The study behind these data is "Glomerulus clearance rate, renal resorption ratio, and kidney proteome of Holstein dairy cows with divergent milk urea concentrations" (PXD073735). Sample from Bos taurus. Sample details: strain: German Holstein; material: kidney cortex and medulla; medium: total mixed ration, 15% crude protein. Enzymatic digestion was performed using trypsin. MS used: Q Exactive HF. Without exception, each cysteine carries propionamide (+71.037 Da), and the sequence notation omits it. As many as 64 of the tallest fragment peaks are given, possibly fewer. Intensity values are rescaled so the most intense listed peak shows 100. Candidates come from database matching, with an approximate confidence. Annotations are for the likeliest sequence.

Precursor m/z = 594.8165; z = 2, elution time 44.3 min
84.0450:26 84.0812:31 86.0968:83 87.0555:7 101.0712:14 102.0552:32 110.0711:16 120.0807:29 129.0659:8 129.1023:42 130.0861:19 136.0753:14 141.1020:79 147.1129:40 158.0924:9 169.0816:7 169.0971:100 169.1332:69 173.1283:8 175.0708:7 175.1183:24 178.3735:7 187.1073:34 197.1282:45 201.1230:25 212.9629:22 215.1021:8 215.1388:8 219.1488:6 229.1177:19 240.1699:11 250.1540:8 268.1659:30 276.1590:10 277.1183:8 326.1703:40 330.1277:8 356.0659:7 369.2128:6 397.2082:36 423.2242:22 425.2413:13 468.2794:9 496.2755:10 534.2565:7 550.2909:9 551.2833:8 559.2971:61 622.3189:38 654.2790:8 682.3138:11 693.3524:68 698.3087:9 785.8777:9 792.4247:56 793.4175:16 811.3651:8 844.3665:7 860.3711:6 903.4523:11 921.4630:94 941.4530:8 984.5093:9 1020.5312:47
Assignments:
84.05,imm. E-H2O
84.08,imm. K-NH3
101.07,imm. Q
102.06,imm. E
120.08,imm. F
129.10,y1-H2O
130.09,y1-NH3
141.10,a2
147.11,y1
169.10,b2
169.13,int(PV-CO)
197.13,int(PV)
201.12,int(VE-CO)
229.12,int(VE)
240.17,a3
250.15,b3-H2O
268.17,b3
276.16,y2
277.12,int(FE)
326.17,int(PVE)
369.21,a4
397.21,b4
423.22,y3
425.24,int(PVEV)
468.28,a5
496.28,b5
534.26,y4-NH3
550.29,y10-H2O++
551.28,y4
559.30,y10++
622.32,y5
693.35,y6
792.42,y7
903.45,y8-H2O
921.46,y8
1020.53,y9
Suggested sequence: APVEVAAQFEK - 99%
PTMs: none | Theoretical neutral mass: 1187.6186 Da | Precursor mass error: -0.2 ppm | Matched intensity: 76% | Bonds covered: 10 of 10 | Protein match: Cysteine--tRNA ligase, cytoplasmic (CARS1, A0AAF6DLF4) | Neutral mass: 1187.618 Da | Residues the ladder does not order: none